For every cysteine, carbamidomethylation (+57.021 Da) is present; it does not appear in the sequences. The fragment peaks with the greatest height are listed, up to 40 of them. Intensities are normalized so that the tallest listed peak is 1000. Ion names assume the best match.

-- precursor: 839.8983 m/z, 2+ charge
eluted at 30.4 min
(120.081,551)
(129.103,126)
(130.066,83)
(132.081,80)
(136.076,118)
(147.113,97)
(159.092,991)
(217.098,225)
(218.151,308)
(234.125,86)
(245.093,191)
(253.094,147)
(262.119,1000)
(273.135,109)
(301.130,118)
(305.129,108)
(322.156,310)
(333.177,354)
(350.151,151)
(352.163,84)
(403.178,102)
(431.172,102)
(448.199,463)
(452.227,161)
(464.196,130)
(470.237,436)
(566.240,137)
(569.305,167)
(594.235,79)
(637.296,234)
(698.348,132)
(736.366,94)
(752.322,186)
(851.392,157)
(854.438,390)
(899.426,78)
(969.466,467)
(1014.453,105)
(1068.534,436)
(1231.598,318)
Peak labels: {"147.11": "y1", "218.15": "y2", "333.18": "y3", "470.24": "y4", "569.31": "y5", "698.35": "y6", "854.44": "y8", "969.47": "y9", "1068.53": "y10", "1231.60": "y11", "262.12": "b2", "448.20": "b3", "129.10": "y1-H2O", "452.23": "y4-H2O", "245.09": "b2-NH3", "431.17": "b3-NH3", "594.24": "b4-NH3", "234.13": "a2", "253.09": "int(HN(deam))", "273.14": "int(NW-CO)", "301.13": "int(NW)", "322.16": "int(WY-CO)", "350.15": "int(WY)", "352.16": "int(VHN(deam))", "464.20": "int(NWY)", "120.08": "F immonium", "136.08": "Y immonium", "159.09": "W immonium"}
Proposed peptides:
  FNWYVDGVEVHN(deam)AK [very high, 99%]
Elemental formula: C78H107N19O23; Calculated monoisotopic mass: 1677.7787 Da; Precursor mass error: +2.0 ppm; Explained intensity: 83%; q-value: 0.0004

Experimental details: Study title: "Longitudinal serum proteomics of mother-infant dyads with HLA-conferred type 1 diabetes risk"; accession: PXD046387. The material is from Homo sapiens. Sample conditions: material: serum; clinical group: HLA-conferred type 1 diabetes risk. The proteins underwent trypsin digestion. Fragment spectra were generated by HCD and measured on Q Exactive HF.